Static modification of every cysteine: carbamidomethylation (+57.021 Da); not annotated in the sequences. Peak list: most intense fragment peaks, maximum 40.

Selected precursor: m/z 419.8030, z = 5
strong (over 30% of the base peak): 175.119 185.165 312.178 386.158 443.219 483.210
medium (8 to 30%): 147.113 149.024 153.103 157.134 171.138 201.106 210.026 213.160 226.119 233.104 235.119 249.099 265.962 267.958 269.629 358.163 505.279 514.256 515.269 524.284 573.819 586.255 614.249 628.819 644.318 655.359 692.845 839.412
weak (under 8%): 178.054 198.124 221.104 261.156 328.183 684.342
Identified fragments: 175.119 -> y1; 312.178 -> y2; 443.219 -> y3; 514.256 -> y4; 839.412 -> y7; 628.819 -> y10 2+; 692.845 -> y11 2+; 249.099 -> b2; 386.158 -> b3; 483.210 -> b4; 614.249 -> b5; 684.342 -> y11-NH3 2+; 233.104 -> b4-H2O 2+; 221.104 -> a2; 358.163 -> a3; 586.255 -> a5; 198.124 -> int. PQ-CO; 226.119 -> int. PQ; 235.119 -> int. HP
Matches:
#1 [-17.0265]-QHHPMPQFNRPEVAMHR: 0.99
Modified residues: cyclisation to pyroglutamate on the N-terminus
Formula: C91H135N31O23S2
Monoisotopic mass: 2093.9789 Da
Precursor mass error: -0.1 ppm
Backbone bonds with an ion: 11 of 16
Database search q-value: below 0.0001
Neutral mass: 2093.979 Da
Residues whose order the peaks leave open: Q1-H2, F8-R10, P11-V13

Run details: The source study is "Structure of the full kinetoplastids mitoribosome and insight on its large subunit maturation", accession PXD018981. The study's record names Leishmania tarentolae and Trypanosoma cruzi cruzi. Cleavage enzyme: trypsin. The peptide ions were fragmented by HCD; the mass spectrometer was Q Exactive.